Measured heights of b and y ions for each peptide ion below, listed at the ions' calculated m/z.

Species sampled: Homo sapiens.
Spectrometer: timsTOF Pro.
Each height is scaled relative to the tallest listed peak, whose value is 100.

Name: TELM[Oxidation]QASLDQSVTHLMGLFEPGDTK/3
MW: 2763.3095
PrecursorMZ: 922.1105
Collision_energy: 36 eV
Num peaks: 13
491.217 88 b_4
517.262 53 y_5
619.276 58 b_5
690.313 43 b_6
723.358 54 y_13++
986.479 48 b_18++
994.493 50 y_18++
1038.009 69 y_19++
1060.014 100 b_19++
1094.519 34 y_10
1124.535 75 b_20++
1137.557 43 y_21++
1211.075 55 y_22++

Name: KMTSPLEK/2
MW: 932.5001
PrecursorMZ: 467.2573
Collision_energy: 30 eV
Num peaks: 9
260.143 54 b_2
276.155 69 y_2
448.222 100 b_4
486.292 62 y_4
545.275 36 b_5
573.324 87 y_5
674.372 45 y_6
787.402 39 b_7
805.412 41 y_7

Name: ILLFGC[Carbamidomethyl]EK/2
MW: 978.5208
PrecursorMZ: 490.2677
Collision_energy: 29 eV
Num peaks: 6
276.155 77 y_2
436.186 91 y_3
493.208 67 y_4
640.276 100 y_5
753.360 77 y_6
866.444 61 y_7

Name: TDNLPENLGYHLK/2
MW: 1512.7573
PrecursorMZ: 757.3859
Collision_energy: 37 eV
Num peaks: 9
260.197 58 y_2
331.125 55 b_3
444.209 55 b_4
617.341 65 y_5
730.425 26 y_6
844.468 100 y_7
897.431 27 b_8
973.510 54 y_8
1070.563 46 y_9

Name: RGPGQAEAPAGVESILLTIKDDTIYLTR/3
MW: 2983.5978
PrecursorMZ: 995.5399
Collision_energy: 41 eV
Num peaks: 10
389.251 7 y_3
552.314 37 y_4
654.321 78 b_14++
766.446 50 y_6
782.951 50 y_13++
823.947 19 b_17++
881.473 29 y_7
996.500 100 y_8
1124.595 47 y_9
1237.679 66 y_10

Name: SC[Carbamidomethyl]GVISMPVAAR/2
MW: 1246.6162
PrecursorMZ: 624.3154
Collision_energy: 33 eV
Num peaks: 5
604.276 62 b_6
644.355 87 y_6
731.387 100 y_7
844.471 62 y_8
1000.561 74 y_10

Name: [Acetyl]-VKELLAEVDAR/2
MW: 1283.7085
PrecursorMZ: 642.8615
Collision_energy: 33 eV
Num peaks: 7
399.224 74 b_3
512.308 35 b_4
589.294 66 y_5
625.392 55 b_5
660.331 100 y_6
773.415 46 y_7
886.499 100 y_8